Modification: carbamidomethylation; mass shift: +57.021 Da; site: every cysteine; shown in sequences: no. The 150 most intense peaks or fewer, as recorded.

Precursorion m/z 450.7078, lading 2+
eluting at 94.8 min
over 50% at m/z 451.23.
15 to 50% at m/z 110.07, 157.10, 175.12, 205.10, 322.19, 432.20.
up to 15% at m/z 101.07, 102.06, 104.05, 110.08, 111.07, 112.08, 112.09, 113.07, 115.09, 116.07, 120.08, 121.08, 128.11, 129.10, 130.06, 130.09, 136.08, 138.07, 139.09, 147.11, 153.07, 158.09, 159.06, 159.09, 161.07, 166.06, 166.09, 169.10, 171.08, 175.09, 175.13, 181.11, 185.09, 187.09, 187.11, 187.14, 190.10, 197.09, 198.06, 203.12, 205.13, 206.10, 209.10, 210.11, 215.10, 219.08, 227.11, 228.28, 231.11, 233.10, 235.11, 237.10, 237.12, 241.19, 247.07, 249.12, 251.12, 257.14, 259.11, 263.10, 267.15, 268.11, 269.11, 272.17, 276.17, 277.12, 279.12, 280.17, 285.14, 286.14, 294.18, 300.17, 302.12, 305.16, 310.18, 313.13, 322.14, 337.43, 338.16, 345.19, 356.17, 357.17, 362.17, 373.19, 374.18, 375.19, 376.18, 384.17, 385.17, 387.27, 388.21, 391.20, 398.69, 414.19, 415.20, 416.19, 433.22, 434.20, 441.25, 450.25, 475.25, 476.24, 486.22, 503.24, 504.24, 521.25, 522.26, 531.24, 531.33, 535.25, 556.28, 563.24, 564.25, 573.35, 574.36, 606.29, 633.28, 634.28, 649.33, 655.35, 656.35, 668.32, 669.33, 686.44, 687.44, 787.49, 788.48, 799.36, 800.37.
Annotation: 166.09 y1 +F | 237.12 y2 +A | 374.18 y3 +H | 521.25 y4 +F | 668.32 y5 +F | 799.36 y6 +M | 233.10 b2 +TM | 356.17 y3-H2O | 503.24 y4-H2O | 205.10 a2 | 432.20 internal FFH | 563.24 internal MFFH | 104.05 immonium M | 110.07 immonium H | 120.08 immonium F | 111.07 immonium H isotope | 121.08 immonium F isotope | 206.10 a2 isotope | 357.17 y3-H2O isotope | 375.19 y3 isotope | 504.24 y4-H2O isotope | 522.26 y4 isotope | 564.25 internal MFFH isotope | 669.33 y5 isotope | 800.37 y6 isotope
Proposed peptide: TMFFHAF
Estimated confidence: 60%

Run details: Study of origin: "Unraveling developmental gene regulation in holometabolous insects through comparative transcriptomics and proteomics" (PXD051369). Source organism: Bombyx mori. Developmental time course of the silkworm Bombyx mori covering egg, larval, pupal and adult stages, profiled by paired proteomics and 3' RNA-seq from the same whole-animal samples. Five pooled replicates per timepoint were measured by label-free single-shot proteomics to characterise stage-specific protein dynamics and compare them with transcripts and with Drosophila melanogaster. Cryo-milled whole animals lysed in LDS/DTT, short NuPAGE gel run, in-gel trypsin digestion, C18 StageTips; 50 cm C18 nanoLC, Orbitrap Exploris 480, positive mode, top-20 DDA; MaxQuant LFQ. Recorded for this sample: material: whole animal; time: pupa, day 3 post-pupation; stage: pupa. The digestion used trypsin. Peptides were fragmented with HCD and the spectra were recorded on Orbitrap Exploris 480.